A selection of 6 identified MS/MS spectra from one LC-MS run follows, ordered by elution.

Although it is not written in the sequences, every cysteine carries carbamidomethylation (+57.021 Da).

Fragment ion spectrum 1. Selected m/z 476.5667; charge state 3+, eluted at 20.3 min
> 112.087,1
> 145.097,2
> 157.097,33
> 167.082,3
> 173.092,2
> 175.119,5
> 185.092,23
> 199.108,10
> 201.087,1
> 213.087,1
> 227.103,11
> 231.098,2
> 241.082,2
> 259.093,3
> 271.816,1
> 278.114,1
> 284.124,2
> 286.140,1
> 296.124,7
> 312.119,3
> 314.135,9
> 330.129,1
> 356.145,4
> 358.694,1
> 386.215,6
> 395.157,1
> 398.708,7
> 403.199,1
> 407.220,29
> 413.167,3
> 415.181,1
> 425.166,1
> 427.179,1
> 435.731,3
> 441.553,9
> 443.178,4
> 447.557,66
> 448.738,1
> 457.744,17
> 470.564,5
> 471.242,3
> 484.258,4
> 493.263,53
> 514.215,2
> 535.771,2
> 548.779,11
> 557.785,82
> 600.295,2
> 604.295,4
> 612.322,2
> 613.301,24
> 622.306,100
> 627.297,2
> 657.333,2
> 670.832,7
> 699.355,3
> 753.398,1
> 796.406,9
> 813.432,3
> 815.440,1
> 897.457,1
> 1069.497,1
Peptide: SPEEATPSSRPNR
Probability: 0.99
Next best: none
Mods: none
Monoisotopic mass: 1426.6801 Da
Backbone bonds with an ion: 9 of 12
From protein: Jupiter microtubule associated homolog 2 (JPT2, Q9H910)
Organism: Homo sapiens
Interpreted peaks:
> 112.087,1 "immonium R-NH3"
> 145.097,2 "AT-CO internal"
> 157.097,33 "a2"
> 167.082,3 "b2-H2O"
> 173.092,2 "AT internal"
> 175.119,5 "y1"
> 185.092,23 "b2"
> 199.108,10 "TP internal"
> 201.087,1 "EA internal"
> 213.087,1 "unknown"
> 227.103,11 "PE internal"
> 231.098,2 "EE-CO internal"
> 241.082,2 "EE-H2O internal"
> 259.093,3 "EE internal"
> 271.816,1 "unknown"
> 278.114,1 "unknown"
> 284.124,2 "unknown"
> 286.140,1 "a3"
> 296.124,7 "b3-H2O"
> 312.119,3 "EEA-H2O internal"
> 314.135,9 "b3"
> 330.129,1 "EEA internal"
> 356.145,4 "PEE internal"
> 358.694,1 "y6 2+"
> 386.215,6 "y3"
> 395.157,1 "unknown"
> 398.708,7 "y7-NH3 2+"
> 403.199,1 "unknown"
> 407.220,29 "y7 2+"
> 413.167,3 "unknown"
> 415.181,1 "a4"
> 425.166,1 "b4-H2O"
> 427.179,1 "unknown"
> 435.731,3 "unknown"
> 441.553,9 "unknown"
> 443.178,4 "b4"
> 447.557,66 "y12 3+"
> 448.738,1 "y8-H2O 2+"
> 457.744,17 "y8 2+"
> 470.564,5 "precursor-H2O 3+"
> 471.242,3 "unknown"
> 484.258,4 "y9-H2O 2+"
> 493.263,53 "y9 2+"
> 514.215,2 "b5"
> 535.771,2 "unknown"
> 548.779,11 "y10-H2O 2+"
> 557.785,82 "y10 2+"
> 600.295,2 "unknown"
> 604.295,4 "unknown"
> 612.322,2 "y5-NH3"
> 613.301,24 "y11-H2O 2+"
> 622.306,100 "y11 2+"
> 627.297,2 "b12 2+"
> 657.333,2 "unknown"
> 670.832,7 "y12 2+"
> 699.355,3 "y6-NH3"
> 753.398,1 "unknown"
> 796.406,9 "y7-NH3"
> 813.432,3 "y7"
> 815.440,1 "unknown"
> 897.457,1 "y8-NH3"
> 1069.497,1 "unknown"

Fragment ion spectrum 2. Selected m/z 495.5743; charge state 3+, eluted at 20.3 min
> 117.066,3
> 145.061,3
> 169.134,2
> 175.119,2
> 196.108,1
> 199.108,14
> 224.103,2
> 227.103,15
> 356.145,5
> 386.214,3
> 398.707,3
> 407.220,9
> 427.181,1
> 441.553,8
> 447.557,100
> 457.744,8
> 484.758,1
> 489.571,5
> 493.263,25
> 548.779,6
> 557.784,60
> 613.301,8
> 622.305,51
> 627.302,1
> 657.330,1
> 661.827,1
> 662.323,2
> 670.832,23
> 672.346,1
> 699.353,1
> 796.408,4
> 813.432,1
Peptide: GSPEEATPSSRPNR
Probability: 0.99
Next best: none
Mods: none
Monoisotopic mass: 1483.7015 Da
Backbone bonds with an ion: 8 of 13
From protein: Jupiter microtubule associated homolog 2 (JPT2, Q9H910)
Organism: Homo sapiens
Interpreted peaks:
> 117.066,3 "a2"
> 145.061,3 "b2"
> 169.134,2 "unknown"
> 175.119,2 "y1"
> 196.108,1 "unknown"
> 199.108,14 "TP internal"
> 224.103,2 "b3-H2O"
> 227.103,15 "PE internal"
> 356.145,5 "PEE internal"
> 386.214,3 "y3"
> 398.707,3 "y7-NH3 2+"
> 407.220,9 "y7 2+"
> 427.181,1 "PEEA internal"
> 441.553,8 "unknown"
> 447.557,100 "y12 3+"
> 457.744,8 "y8 2+"
> 484.758,1 "unknown"
> 489.571,5 "precursor-H2O 3+"
> 493.263,25 "y9 2+"
> 548.779,6 "y10-H2O 2+"
> 557.784,60 "y10 2+"
> 613.301,8 "y11-H2O 2+"
> 622.305,51 "y11 2+"
> 627.302,1 "unknown"
> 657.330,1 "unknown"
> 661.827,1 "y12-H2O 2+"
> 662.323,2 "y12-NH3 2+"
> 670.832,23 "y12 2+"
> 672.346,1 "unknown"
> 699.353,1 "y6-NH3"
> 796.408,4 "y7-NH3"
> 813.432,1 "y7"

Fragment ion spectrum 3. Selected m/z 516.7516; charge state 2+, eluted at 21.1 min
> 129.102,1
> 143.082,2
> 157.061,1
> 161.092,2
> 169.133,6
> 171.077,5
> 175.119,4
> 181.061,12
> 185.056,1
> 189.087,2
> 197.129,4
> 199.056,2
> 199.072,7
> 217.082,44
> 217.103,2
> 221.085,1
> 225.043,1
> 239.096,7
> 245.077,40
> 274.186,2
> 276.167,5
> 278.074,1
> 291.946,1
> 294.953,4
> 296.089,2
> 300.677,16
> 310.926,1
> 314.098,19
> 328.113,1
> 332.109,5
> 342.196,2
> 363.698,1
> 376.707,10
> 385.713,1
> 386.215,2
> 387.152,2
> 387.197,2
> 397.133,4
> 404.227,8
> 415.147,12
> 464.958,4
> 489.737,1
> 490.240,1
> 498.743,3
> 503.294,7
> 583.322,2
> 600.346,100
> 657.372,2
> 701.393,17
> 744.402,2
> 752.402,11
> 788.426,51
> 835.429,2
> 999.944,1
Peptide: DESTPVQTR
Probability: 0.99
Next best: none
Mods: none
Monoisotopic mass: 1031.4884 Da
Backbone bonds with an ion: 7 of 8
From protein: Jupiter microtubule associated homolog 2 (JPT2, Q9H910)
Organism: Homo sapiens
Interpreted peaks:
> 129.102,1 "unknown"
> 143.082,2 "unknown"
> 157.061,1 "unknown"
> 161.092,2 "ST-CO internal"
> 169.133,6 "PV-CO internal"
> 171.077,5 "ST-H2O internal"
> 175.119,4 "y1"
> 181.061,12 "unknown"
> 185.056,1 "unknown"
> 189.087,2 "ST internal"
> 197.129,4 "PV internal"
> 199.056,2 "unknown"
> 199.072,7 "unknown"
> 217.082,44 "a2"
> 217.103,2 "unknown"
> 221.085,1 "unknown"
> 225.043,1 "unknown"
> 239.096,7 "unknown"
> 245.077,40 "b2"
> 274.186,2 "unknown"
> 276.167,5 "y2"
> 278.074,1 "unknown"
> 291.946,1 "unknown"
> 294.953,4 "unknown"
> 296.089,2 "unknown"
> 300.677,16 "y5 2+"
> 310.926,1 "unknown"
> 314.098,19 "b3-H2O"
> 328.113,1 "unknown"
> 332.109,5 "b3"
> 342.196,2 "y6-H2O 2+"
> 363.698,1 "unknown"
> 376.707,10 "unknown"
> 385.713,1 "y7-H2O 2+"
> 386.215,2 "y3-H2O"
> 387.152,2 "unknown"
> 387.197,2 "y3-NH3"
> 397.133,4 "unknown"
> 404.227,8 "y3"
> 415.147,12 "b4-H2O"
> 464.958,4 "unknown"
> 489.737,1 "unknown"
> 490.240,1 "unknown"
> 498.743,3 "unknown"
> 503.294,7 "y4"
> 583.322,2 "y5-NH3"
> 600.346,100 "y5"
> 657.372,2 "unknown"
> 701.393,17 "y6"
> 744.402,2 "unknown"
> 752.402,11 "unknown"
> 788.426,51 "y7"
> 835.429,2 "unknown"
> 999.944,1 "unknown"

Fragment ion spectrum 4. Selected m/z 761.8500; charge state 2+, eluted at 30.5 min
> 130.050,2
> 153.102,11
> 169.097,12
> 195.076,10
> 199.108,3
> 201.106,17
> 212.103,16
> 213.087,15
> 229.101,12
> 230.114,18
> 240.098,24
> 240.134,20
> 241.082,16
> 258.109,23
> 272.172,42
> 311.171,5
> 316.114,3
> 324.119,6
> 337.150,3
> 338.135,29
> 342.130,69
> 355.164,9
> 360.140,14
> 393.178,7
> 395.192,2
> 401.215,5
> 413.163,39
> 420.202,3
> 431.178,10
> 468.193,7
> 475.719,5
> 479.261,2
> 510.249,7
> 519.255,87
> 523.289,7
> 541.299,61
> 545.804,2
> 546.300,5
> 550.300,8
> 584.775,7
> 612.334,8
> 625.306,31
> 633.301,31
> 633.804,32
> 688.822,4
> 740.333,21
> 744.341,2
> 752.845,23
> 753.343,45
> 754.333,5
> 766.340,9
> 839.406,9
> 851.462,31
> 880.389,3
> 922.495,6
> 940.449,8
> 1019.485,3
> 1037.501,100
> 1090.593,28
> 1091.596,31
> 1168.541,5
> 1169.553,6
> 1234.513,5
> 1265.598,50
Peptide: QEPMPTVDSHEPR
Probability: 0.99
Next best: none
Mods: none
Monoisotopic mass: 1521.6882 Da
Backbone bonds with an ion: 9 of 12
From protein: Jupiter microtubule associated homolog 2 (JPT2, Q9H910)
Organism: Homo sapiens
Interpreted peaks:
> 130.050,2 "unknown"
> 153.102,11 "unknown"
> 169.097,12 "unknown"
> 195.076,10 "unknown"
> 199.108,3 "PT internal"
> 201.106,17 "PM-CO internal"
> 212.103,16 "unknown"
> 213.087,15 "unknown"
> 229.101,12 "PM internal"
> 230.114,18 "a2"
> 240.098,24 "b2-H2O"
> 240.134,20 "unknown"
> 241.082,16 "b2-NH3"
> 258.109,23 "b2"
> 272.172,42 "y2"
> 311.171,5 "unknown"
> 316.114,3 "unknown"
> 324.119,6 "unknown"
> 337.150,3 "b3-H2O"
> 338.135,29 "b3-NH3"
> 342.130,69 "unknown"
> 355.164,9 "b3"
> 360.140,14 "unknown"
> 393.178,7 "unknown"
> 395.192,2 "unknown"
> 401.215,5 "y3"
> 413.163,39 "unknown"
> 420.202,3 "y7 2+"
> 431.178,10 "unknown"
> 468.193,7 "b4-H2O"
> 475.719,5 "unknown"
> 479.261,2 "unknown"
> 510.249,7 "y9-H2O 2+"
> 519.255,87 "y9 2+"
> 523.289,7 "unknown"
> 541.299,61 "unknown"
> 545.804,2 "unknown"
> 546.300,5 "unknown"
> 550.300,8 "unknown"
> 584.775,7 "y10 2+"
> 612.334,8 "unknown"
> 625.306,31 "y5"
> 633.301,31 "y11 2+"
> 633.804,32 "y11 2+ 13C"
> 688.822,4 "y12-H2O 2+"
> 740.333,21 "y6"
> 744.341,2 "unknown"
> 752.845,23 "precursor-H2O 2+"
> 753.343,45 "precursor-NH3 2+"
> 754.333,5 "unknown"
> 766.340,9 "b7-NH3"
> 839.406,9 "y7"
> 851.462,31 "unknown"
> 880.389,3 "b8-H2O"
> 922.495,6 "unknown"
> 940.449,8 "y8"
> 1019.485,3 "y9-H2O"
> 1037.501,100 "y9"
> 1090.593,28 "unknown"
> 1091.596,31 "unknown"
> 1168.541,5 "y10"
> 1169.553,6 "y10 13C"
> 1234.513,5 "b11-NH3"
> 1265.598,50 "y11"

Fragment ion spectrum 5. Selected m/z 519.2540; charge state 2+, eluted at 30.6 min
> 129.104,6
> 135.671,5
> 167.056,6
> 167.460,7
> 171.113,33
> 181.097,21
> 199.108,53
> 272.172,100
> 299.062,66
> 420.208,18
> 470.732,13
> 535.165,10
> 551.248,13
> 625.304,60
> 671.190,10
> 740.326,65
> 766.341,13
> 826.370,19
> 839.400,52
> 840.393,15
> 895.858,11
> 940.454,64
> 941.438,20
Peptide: PTVDSHEPR
Probability: 0.99
Next best: none
Mods: none
Monoisotopic mass: 1036.4938 Da
Backbone bonds with an ion: 5 of 8
From protein: Jupiter microtubule associated homolog 2 (JPT2, Q9H910)
Organism: Homo sapiens
Interpreted peaks:
> 129.104,6 "unknown"
> 135.671,5 "unknown"
> 167.056,6 "unknown"
> 167.460,7 "unknown"
> 171.113,33 "a2"
> 181.097,21 "b2-H2O"
> 199.108,53 "b2"
> 272.172,100 "y2"
> 299.062,66 "unknown"
> 420.208,18 "y7 2+"
> 470.732,13 "y8 2+"
> 535.165,10 "unknown"
> 551.248,13 "unknown"
> 625.304,60 "y5"
> 671.190,10 "unknown"
> 740.326,65 "y6"
> 766.341,13 "b7"
> 826.370,19 "unknown"
> 839.400,52 "y7"
> 840.393,15 "unknown"
> 895.858,11 "unknown"
> 940.454,64 "y8"
> 941.438,20 "unknown"

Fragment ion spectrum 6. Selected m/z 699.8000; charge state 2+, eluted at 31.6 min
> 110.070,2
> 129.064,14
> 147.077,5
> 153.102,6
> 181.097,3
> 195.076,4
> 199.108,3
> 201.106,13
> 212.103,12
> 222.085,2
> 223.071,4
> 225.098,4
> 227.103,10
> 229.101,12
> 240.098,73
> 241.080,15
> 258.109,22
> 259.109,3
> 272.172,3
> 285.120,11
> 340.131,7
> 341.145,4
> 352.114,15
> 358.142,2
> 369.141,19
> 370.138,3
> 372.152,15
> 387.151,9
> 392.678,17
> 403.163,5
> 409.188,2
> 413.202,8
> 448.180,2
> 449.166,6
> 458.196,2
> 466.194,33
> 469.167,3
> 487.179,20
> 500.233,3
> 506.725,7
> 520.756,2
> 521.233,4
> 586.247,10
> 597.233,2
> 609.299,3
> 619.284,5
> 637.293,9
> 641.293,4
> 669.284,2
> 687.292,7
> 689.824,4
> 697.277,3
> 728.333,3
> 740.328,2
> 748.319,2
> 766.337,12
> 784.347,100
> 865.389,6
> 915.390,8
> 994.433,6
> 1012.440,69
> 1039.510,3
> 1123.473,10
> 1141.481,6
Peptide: EQEPMPTVDSHE
Probability: 0.90
Next best: none
Mods: none
Monoisotopic mass: 1397.5769 Da
Backbone bonds with an ion: 9 of 11
From protein: Jupiter microtubule associated homolog 2 (JPT2, Q9H910)
Organism: Homo sapiens
Interpreted peaks:
> 110.070,2 "immonium H"
> 129.064,14 "unknown"
> 147.077,5 "unknown"
> 153.102,6 "unknown"
> 181.097,3 "PT-H2O internal"
> 195.076,4 "unknown"
> 199.108,3 "PT internal"
> 201.106,13 "PM-CO internal"
> 212.103,12 "unknown"
> 222.085,2 "unknown"
> 223.071,4 "unknown"
> 225.098,4 "SH internal"
> 227.103,10 "EP internal"
> 229.101,12 "PM internal"
> 240.098,73 "b2-H2O"
> 241.080,15 "b2-NH3"
> 258.109,22 "b2"
> 259.109,3 "unknown"
> 272.172,3 "unknown"
> 285.120,11 "y2"
> 340.131,7 "EPM-H2O internal"
> 341.145,4 "unknown"
> 352.114,15 "unknown"
> 358.142,2 "EPM internal"
> 369.141,19 "b3-H2O"
> 370.138,3 "unknown"
> 372.152,15 "y3"
> 387.151,9 "b3"
> 392.678,17 "y7 2+"
> 403.163,5 "unknown"
> 409.188,2 "unknown"
> 413.202,8 "PTVD internal"
> 448.180,2 "unknown"
> 449.166,6 "unknown"
> 458.196,2 "y8 2+"
> 466.194,33 "b4-H2O"
> 469.167,3 "y4-H2O"
> 487.179,20 "y4"
> 500.233,3 "PTVDS internal"
> 506.725,7 "y9 2+"
> 520.756,2 "unknown"
> 521.233,4 "unknown"
> 586.247,10 "y5"
> 597.233,2 "b5-H2O"
> 609.299,3 "unknown"
> 619.284,5 "unknown"
> 637.293,9 "PTVDSH internal"
> 641.293,4 "PMPTVD internal"
> 669.284,2 "y6-H2O"
> 687.292,7 "y6"
> 689.824,4 "unknown"
> 697.277,3 "unknown"
> 728.333,3 "unknown"
> 740.328,2 "unknown"
> 748.319,2 "unknown"
> 766.337,12 "y7-H2O"
> 784.347,100 "y7"
> 865.389,6 "unknown"
> 915.390,8 "y8"
> 994.433,6 "y9-H2O"
> 1012.440,69 "y9"
> 1039.510,3 "unknown"
> 1123.473,10 "y10-H2O"
> 1141.481,6 "y10"

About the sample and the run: The origin of the sample is Homo sapiens. Fragmentation: HCD.